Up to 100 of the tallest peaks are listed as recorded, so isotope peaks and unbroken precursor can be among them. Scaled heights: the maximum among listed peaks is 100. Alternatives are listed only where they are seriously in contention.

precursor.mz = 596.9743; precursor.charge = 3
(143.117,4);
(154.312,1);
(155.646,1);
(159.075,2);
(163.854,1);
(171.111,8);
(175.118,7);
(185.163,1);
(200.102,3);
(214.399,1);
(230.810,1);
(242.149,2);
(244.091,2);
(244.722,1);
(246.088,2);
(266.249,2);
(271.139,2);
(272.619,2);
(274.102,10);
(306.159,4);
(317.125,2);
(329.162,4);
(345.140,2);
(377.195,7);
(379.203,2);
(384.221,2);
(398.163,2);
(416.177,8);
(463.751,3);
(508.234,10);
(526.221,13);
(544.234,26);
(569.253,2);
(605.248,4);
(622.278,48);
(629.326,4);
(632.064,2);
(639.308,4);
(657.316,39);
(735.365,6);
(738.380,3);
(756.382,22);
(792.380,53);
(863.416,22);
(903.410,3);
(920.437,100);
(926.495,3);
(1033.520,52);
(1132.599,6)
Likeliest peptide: TGDAAQIVIGAGINMAMR
Match probability: 0.99
PTMs: none; Monoisotopic mass: 1787.9022 Da; Mass error: -0.6 ppm; Matched intensity: 95%; From protein: Bifunctional ligase/repressor BirA (birA, P06709); Position in protein: 195-212; Stretches of unproven order: T1-G2
Fragment assignments: 920.437 y9; 792.380 y7; 1033.520 y10; 622.278 y5; 657.316 b7; 544.234 b6; 756.382 b8; 863.416 y8; 526.221 b6-H2O; 508.234 y4; 274.102 b3; 171.111 IG internal; 416.177 b5; 377.195 y3; 175.118 y1; 1132.599 y11; 735.365 y6; 605.248 y5-NH3; 143.117 IG-CO internal; 306.159 y2; 629.326 a7; 639.308 b7-H2O; 903.410 y9-NH3; 738.380 b8-H2O; 926.495 b10; 200.102 AQ internal; 345.140 b4; 384.221 AAQI internal; 271.139 AAQ internal; 398.163 b5-H2O; 317.125 NMA internal; 246.088 NM internal; 244.091 GDA internal; 242.149 QI internal; 159.075 b2

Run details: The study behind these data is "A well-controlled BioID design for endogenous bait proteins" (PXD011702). Source organism: Homo sapiens. HCT116 cells, doxorubicin 1 µM and biotin 50 µM for 24 h, RIPA lysis, streptavidin bead enrichment of biotinylated proteins, on-bead trypsin digestion, label-free LC-MS/MS on Q Exactive (HCD). Sample conditions: strain: HCT116; material: cells; treatment: doxorubicin and biotin; dose: doxorubicin 1 µM; biotin 50 µM; time: 24 h; medium: McCoy's 5A with dialyzed FBS; extract: streptavidin enrichment of biotinylated proteins. Proteolysis: trypsin. Data acquired on Q Exactive. Fragment m/z values are singly charged equivalents where a charge could be assigned, and as recorded otherwise.